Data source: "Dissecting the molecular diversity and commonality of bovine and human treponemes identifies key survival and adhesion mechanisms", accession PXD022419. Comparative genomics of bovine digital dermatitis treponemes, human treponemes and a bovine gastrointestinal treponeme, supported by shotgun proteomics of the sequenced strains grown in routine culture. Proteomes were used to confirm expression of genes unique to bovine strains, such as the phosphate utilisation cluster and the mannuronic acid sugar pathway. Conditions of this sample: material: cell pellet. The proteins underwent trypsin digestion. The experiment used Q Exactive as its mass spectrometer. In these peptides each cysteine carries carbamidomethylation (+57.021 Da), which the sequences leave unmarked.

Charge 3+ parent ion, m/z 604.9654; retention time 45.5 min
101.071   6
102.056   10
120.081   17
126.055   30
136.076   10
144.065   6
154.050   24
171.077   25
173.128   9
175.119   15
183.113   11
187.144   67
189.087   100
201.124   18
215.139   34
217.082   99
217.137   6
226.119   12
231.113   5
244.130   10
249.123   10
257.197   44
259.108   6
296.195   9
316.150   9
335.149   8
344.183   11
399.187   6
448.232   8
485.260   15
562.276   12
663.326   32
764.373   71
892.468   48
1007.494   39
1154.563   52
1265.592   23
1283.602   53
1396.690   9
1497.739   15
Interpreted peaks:
175.119 → y1
335.149 → y2
448.232 → y3
562.276 → y4
663.326 → y5
764.373 → y6
892.468 → y7
1007.494 → y8
1154.563 → y9
1283.602 → y10
1396.690 → y11
1497.739 → y12
217.082 → b2
316.150 → b3
1265.592 → y10-H2O
399.187 → b4-H2O
189.087 → a2
173.128 → int(VT-CO)
183.113 → int(VT-H2O)
187.144 → int(TI-CO)
201.124 → int(VT)
215.139 → int(TI)
244.130 → int(DK)
344.183 → int(TIE)
102.056 → imm. E
120.081 → imm. F
Sequences that fit:
  SEVTIEFDKTTNLCR (confidence 0.99)
Mods: only the fixed ones
Formula: C76H125N21O28S
Calculated mass: 1811.8724 Da
Matched intensity: 79%
Backbone bonds with an ion: 13 of 14
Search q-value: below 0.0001
Neutral mass: 1811.874 Da